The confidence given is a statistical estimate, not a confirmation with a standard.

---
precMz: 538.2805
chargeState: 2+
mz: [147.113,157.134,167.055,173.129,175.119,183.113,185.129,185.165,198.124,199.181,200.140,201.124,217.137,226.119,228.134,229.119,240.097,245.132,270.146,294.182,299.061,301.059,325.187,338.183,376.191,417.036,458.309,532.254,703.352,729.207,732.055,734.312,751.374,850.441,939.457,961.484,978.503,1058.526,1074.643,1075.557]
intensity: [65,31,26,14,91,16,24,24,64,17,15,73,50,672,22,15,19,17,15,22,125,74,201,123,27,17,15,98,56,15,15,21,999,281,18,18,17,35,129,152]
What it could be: {"PQVPSSSAFR": "70%"}
Explained peaks: 175.12 y1 | 198.12 a2 | 200.14 int(QV-CO) | 226.12 b2 | 228.13 int(QV) | 325.19 b3 | 376.19 y7++ | 751.37 y7 | 850.44 y8 | 978.50 y9 | 1075.56 p

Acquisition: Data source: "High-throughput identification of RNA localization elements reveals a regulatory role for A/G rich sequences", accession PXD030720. The sample is from Mus musculus. Conditions of this sample: material: RNA pull-down eluate from differentiated neuronal cell lysate; extract: desthiobiotinylated RNA affinity purification. Proteins were digested with trypsin. Note that the instrument was Q Exactive HF. These are deconvoluted peaks, so an ion of higher charge, the precursor included, can appear at its 1+ m/z.